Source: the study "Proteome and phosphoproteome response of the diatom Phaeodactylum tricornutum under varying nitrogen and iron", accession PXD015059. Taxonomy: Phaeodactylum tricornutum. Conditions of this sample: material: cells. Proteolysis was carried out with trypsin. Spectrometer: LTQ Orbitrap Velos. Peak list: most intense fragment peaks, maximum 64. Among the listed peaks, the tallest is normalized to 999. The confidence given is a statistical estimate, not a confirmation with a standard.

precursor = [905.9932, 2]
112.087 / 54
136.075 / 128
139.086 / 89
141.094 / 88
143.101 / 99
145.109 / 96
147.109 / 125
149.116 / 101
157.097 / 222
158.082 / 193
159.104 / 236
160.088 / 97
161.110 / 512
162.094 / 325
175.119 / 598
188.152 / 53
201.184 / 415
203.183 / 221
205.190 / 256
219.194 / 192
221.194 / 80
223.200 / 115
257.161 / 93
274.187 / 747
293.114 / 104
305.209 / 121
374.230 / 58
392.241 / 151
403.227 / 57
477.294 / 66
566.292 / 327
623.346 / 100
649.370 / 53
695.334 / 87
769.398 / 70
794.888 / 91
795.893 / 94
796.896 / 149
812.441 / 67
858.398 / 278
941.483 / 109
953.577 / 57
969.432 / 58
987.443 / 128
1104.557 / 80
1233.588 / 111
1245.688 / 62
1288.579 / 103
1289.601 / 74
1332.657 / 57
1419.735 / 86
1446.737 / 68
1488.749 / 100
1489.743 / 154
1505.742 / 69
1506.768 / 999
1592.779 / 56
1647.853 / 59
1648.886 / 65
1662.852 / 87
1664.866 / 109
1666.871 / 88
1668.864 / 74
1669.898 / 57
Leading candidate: (+304.21)-SK(+304.21)EYEYEVR
Certainty: 0.99
Other candidates: none in contention
Elemental formula: C67[13C]14H127N19[15N]2O25
Theoretical neutral mass: 1809.9722 Da
Matched intensity: 32%
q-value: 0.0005
Protein match: ABC transporter domain-containing protein (PHATRDRAFT_27838, B7G0T6)
Location: 808-816
Neutral mass: 1809.972 Da
Residues whose order the peaks leave open: none
Peak labels:
m/z 112.09: imm(R-NH3)
m/z 136.08: imm(Y)
m/z 175.12: y(1)
m/z 257.16: y(2)-NH3
m/z 274.19: y(2)
m/z 305.21: cleaved tag
m/z 392.24: b(1)
m/z 403.23: y(3)
m/z 566.29: y(4)
m/z 623.35: b(5)^2
m/z 695.33: y(5)
m/z 769.40: b(7)^2
m/z 858.40: y(6)
m/z 953.58: b(3)
m/z 969.43: y(7)-H2O
m/z 987.44: y(7)
m/z 1245.69: b(5)
m/z 1419.74: y(8)